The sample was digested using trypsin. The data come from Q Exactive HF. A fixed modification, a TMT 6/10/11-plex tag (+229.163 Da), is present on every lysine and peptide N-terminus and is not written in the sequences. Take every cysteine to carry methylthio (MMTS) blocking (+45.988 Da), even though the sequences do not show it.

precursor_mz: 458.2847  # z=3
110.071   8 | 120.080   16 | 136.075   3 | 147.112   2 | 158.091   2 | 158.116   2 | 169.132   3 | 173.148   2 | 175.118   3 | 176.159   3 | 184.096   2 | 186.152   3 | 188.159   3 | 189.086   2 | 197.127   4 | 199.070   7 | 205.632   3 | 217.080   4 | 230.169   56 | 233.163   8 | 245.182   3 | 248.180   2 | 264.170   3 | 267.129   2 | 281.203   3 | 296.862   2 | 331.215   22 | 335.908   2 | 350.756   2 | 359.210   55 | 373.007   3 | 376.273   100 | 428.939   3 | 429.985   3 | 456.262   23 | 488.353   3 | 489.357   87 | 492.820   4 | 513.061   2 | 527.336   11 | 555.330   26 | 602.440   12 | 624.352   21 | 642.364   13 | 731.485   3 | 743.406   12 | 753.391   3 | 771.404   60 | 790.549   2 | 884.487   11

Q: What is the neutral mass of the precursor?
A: M = (m/z − 1.00728) × 3 = 1371.832 Da.

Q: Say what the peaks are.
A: 376.273 y1 +K; 489.357 y2 +L; 245.182 y2(2+); 602.440 y3 +L; 731.485 y4 +E; 359.210 b1 +E; 456.262 b2 +P; 555.330 b3 +V; 642.364 b4 +S; 771.404 b5 +E; 884.487 b6 +L; 624.352 b4-18; 753.391 b5-18; 331.215 a1; 527.336 a3; 743.406 a5; 169.132 int PV-28; 189.086 int SE-28; 197.127 int PV; 199.070 int SE-18; 217.080 int SE; 230.169 whole tag

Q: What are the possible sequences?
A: EPVSELLK
Reliability: firm, 99%

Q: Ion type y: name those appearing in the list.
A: y1, y2, y3 and y4.